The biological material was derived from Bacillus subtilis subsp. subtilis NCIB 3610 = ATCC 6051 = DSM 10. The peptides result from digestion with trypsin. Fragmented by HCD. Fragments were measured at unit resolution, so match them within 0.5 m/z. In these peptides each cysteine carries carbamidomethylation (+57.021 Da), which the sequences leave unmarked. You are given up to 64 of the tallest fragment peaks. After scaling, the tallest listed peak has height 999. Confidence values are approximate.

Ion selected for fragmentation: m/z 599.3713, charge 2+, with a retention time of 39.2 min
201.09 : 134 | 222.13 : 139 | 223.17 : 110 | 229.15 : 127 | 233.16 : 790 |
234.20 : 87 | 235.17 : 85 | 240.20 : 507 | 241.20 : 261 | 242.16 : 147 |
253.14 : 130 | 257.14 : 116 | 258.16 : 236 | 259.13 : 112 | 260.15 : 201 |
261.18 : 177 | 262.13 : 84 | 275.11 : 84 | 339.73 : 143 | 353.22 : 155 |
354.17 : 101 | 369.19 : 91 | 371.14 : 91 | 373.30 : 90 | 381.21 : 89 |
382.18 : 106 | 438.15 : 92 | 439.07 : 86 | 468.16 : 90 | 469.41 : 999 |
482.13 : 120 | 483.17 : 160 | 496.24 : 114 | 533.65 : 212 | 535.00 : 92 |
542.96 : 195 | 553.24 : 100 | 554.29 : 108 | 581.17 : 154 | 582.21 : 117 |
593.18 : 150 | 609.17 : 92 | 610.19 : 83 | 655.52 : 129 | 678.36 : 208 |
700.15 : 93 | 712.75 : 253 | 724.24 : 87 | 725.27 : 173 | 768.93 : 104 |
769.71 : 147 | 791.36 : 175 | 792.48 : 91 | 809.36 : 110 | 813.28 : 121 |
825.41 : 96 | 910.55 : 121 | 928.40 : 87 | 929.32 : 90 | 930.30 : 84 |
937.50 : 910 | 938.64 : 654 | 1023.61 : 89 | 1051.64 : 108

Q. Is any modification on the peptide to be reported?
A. No, nothing to report.

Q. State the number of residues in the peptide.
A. Length: 10 residues.

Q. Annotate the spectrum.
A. y2 at 260.15, y3 at 373.30, y6 at 725.27, y8 at 937.50, y8(2+) at 469.41, y9(2+) at 542.96, b7 at 825.41, b9 at 1051.64, a2 at 233.16, y8+i at 938.64

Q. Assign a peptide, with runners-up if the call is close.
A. LFPDRPVLLK
Posterior probability: 99%

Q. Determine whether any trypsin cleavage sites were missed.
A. Zero.

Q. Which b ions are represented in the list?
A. b7 and b9.

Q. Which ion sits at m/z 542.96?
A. mz=542.96; ion=y9(2+); description=the last 9 residues (FPDRPVLLK), charge 2+

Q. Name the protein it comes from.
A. Putative amidohydrolase YtcJ (ytcJ, O34355), residues 131 to 140.